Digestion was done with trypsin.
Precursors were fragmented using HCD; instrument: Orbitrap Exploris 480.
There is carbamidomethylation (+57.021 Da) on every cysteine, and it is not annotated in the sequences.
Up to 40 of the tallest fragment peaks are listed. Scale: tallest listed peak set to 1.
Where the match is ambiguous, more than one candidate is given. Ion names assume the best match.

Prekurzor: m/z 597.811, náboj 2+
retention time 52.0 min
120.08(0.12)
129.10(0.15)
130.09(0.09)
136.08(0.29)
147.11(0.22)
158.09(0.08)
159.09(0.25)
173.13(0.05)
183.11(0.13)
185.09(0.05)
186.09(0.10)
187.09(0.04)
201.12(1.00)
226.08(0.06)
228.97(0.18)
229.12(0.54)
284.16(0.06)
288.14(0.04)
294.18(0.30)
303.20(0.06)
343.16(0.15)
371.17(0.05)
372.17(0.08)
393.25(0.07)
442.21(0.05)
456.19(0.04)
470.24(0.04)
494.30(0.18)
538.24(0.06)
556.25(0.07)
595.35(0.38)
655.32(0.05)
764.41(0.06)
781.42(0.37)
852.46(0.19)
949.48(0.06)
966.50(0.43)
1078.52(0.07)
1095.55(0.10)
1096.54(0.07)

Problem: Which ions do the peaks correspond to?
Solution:
| m/z | ion |
|---|---|
| 147.11 | y1 +K |
| 294.18 | y2 +F |
| 393.25 | y3 +V |
| 494.30 | y4 +T |
| 595.35 | y5 +T |
| 781.42 | y6 +W |
| 852.46 | y7 +A |
| 966.50 | y8 +N |
| 1095.55 | y9 +E |
| 229.12 | b2 +VE |
| 343.16 | b3 +N |
| 129.10 | y1-H2O |
| 130.09 | y1-NH3 |
| 949.48 | y8-NH3 |
| 1078.52 | y9-NH3 |
| 201.12 | a2 |
| 158.09 | int NA-CO |
| 186.09 | int NA |
| 288.14 | int WT |
| 372.17 | int NAW |
| 120.08 | Imm-F |
| 159.09 | Imm-W |

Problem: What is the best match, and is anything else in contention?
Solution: VENAWTTVFK
Confidence: 99%

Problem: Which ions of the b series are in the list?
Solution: b2 and b3.

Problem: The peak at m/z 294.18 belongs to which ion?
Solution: What appears at m/z 294.18 is y2, namely the last 2 residues (FK), charge 1+.